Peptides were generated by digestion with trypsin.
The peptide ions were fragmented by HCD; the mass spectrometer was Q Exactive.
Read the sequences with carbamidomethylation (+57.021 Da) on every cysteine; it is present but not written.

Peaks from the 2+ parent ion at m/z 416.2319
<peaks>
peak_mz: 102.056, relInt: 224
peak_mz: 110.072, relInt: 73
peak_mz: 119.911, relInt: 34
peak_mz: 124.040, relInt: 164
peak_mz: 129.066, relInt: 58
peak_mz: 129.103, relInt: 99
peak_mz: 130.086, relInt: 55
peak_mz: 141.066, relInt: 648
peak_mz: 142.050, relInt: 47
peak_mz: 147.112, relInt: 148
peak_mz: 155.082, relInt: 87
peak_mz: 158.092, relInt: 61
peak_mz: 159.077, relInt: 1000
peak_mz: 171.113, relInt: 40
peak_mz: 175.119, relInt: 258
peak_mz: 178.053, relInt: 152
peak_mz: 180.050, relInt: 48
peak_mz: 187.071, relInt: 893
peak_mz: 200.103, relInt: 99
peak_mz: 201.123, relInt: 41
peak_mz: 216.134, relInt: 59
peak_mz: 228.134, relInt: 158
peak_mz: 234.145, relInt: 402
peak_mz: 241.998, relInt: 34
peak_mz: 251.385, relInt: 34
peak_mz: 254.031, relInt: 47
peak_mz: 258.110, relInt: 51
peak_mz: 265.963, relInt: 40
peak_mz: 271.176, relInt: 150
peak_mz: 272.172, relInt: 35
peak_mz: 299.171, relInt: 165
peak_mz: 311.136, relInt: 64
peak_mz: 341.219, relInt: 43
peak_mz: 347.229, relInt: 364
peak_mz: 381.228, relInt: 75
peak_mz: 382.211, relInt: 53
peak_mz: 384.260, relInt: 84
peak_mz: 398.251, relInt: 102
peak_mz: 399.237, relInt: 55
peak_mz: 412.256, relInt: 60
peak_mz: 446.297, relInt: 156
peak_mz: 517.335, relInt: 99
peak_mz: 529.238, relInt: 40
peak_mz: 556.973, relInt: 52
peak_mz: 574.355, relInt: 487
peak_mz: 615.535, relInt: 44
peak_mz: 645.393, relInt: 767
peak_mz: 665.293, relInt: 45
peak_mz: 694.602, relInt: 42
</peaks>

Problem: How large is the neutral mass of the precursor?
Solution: Computed: 830.449 Da. Method: (m/z − 1.00728) × 2.

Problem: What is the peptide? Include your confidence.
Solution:
* GEAGAVLSK (almost certain, 99%)

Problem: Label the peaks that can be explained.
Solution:
102.056  imm. E
129.066  int. AG
129.103  y1-18
130.086  y1-17
147.112  y1
159.077  a2
171.113  int. AV
187.071  b2
200.103  int. AGA
201.123  int. LS
216.134  y2-18
228.134  int. GAV
234.145  y2
258.110  b3
299.171  int. AGAV
341.219  int. GAVL
347.229  y3
446.297  y4
517.335  y5
574.355  y6
645.393  y7

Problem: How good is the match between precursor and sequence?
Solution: Calculated m/z 416.2322 implies an error of -0.6 ppm.

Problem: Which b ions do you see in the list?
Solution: b2 and b3.